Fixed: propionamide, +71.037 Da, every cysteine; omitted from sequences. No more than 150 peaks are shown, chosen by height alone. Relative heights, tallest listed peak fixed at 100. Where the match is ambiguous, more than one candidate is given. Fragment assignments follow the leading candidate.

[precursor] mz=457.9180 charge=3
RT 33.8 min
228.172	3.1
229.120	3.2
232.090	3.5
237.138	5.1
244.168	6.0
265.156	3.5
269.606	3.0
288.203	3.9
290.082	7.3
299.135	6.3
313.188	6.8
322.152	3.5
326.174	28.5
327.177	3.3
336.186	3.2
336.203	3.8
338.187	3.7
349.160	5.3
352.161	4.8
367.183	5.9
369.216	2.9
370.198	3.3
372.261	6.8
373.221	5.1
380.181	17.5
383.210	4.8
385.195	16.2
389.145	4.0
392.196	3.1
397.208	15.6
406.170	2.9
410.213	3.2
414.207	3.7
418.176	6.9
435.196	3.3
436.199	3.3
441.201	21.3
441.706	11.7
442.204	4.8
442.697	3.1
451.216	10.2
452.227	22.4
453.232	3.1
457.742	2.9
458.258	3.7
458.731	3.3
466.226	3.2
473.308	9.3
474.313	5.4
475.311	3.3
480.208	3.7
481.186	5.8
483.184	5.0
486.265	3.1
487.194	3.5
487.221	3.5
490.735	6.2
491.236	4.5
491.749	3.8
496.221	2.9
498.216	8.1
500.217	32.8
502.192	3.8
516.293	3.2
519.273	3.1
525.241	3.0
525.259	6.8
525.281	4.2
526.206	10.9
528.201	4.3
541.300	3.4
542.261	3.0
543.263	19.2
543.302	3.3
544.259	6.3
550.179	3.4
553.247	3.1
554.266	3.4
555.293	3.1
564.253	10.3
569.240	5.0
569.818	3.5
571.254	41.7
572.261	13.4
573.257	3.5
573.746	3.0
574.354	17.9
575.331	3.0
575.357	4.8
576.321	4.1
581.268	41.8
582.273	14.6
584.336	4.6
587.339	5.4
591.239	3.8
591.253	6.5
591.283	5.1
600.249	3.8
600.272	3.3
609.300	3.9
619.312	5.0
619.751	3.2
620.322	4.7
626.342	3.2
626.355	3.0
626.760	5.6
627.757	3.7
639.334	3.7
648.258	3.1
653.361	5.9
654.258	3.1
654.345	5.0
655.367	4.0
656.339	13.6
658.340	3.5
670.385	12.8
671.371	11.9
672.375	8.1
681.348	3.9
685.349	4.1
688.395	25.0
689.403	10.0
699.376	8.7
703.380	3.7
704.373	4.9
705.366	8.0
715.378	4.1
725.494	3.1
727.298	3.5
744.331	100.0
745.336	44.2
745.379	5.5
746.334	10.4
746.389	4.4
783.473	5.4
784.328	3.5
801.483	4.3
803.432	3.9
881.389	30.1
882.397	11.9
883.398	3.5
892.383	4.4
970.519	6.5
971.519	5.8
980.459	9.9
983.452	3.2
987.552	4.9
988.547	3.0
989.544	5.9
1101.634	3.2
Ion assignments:
y2+	244.168
y6-NH3++	336.186
b3-H2O+	367.183
y3+	372.261
b3+	385.195
int PLDA	397.208
y4+	473.308
y4+ M+1	474.313
b4+	500.217
a5+	543.263
b5-H2O+	553.247
b5+	571.254
b5+ M+1	572.261
y5+	574.354
y5+ M+1	575.357
y6-H2O+	670.385
y6-NH3+	671.371
y6-NH3+ M+1	672.375
y6+	688.395
y6+ M+1	689.403
y7-H2O+	783.473
y7+	801.483
y9-NH3+	970.519
y9-NH3+ M+1	971.519
b9-NH3+	983.452
y9+	987.552
y9+ M+1	988.547
Suggested sequence: CPLDALNTTKPK (high, 99%)
Mods: only the fixed ones
Precursor mass error: +6.8 ppm
Matched intensity: 26%
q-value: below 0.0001
Source protein: 5'-AMP-activated protein kinase catalytic subunit alpha-2 (PRKAA2, P54646)
Protein positions: 382-393
Species: Homo sapiens
Observed mass: 1370.732 Da

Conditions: The sample is from Homo sapiens. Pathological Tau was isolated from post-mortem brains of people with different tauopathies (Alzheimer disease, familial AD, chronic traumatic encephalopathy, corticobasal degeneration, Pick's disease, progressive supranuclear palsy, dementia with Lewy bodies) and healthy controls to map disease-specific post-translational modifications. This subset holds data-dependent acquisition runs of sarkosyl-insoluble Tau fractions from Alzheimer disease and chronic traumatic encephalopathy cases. Sample details: material: cerebral cortex; clinical group: chronic traumatic encephalopathy; extract: sarkosyl-insoluble fraction. The enzyme used for digestion was trypsin. Instrument of acquisition: timsTOF Pro.